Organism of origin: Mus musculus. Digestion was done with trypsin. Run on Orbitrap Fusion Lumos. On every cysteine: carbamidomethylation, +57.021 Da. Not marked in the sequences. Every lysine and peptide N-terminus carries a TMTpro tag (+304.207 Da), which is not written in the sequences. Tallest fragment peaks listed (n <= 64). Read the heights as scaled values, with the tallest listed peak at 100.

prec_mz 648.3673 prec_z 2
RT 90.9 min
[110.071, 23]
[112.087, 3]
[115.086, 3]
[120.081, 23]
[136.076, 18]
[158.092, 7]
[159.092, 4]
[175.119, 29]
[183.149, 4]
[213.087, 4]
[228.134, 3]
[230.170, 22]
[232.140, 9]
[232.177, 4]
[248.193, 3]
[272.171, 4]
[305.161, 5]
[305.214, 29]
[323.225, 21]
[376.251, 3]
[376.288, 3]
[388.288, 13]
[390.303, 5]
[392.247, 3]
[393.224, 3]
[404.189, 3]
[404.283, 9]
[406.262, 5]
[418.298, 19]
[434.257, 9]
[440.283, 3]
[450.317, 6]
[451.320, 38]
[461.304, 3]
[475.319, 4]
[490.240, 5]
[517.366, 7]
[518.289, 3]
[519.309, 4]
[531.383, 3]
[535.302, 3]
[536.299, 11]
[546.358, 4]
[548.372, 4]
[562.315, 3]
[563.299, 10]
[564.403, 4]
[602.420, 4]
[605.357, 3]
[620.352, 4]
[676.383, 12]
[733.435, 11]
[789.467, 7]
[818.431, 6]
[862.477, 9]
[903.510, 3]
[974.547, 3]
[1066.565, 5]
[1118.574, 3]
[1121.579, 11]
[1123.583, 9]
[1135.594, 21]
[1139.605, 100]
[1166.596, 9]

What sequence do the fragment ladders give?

The precursor is at m/z 648.3673, its charge is 2+, and its neutral mass is 1294.720 Da.

y ions: C-terminus first, starting mass water plus a proton (19.018):
y1 175.119: +156.101 = R
y3 393.224: +218.105 = perhaps A + F (order unknown)
y5 620.352: +227.128 = perhaps A + R, or L/I + N, or Q + V (order unknown)
y6 733.435: +113.083 = L/I
y7 862.477: +129.042 = E
From the last y ion to the intact peptide (MH+): 433.25 = E with the terminal +304.21

b series, read from the N-terminus, beginning at a proton (1.007):
b1 434.257: +433.250 = E with the terminal +304.21
b2 563.299: +129.042 = E
b3 676.383: +113.084 = L/I
b4 789.467: +113.084 = L/I
b5 903.510: +114.043 = N
b6 974.547: +71.037 = A
From the end of the b ladder to the whole peptide (MH+, less water): 303.17 = perhaps F + R (order unknown)

Between the cleavages of b 974.547 and y 175.119, by the precursor mass: 147.07 = F

So the match is EEILNAFR, and its mass works out to 1294.721 Da. The masses do not tell L from I, so that choice is not read from the ladders.

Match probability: 0.99
Interpreted peaks:
y1 175.119
y3 393.224
y5 620.352
y6 733.435
y7 862.477
b1 434.257
b2 563.299
b3 676.383
b4 789.467
b5 903.510
b6 974.547
y1-17 158.092
y2-17 305.161
y4-17 490.240
a1 406.262
a2 535.302
Imm-R-17 112.087
Imm-F 120.081
cleaved tag 305.214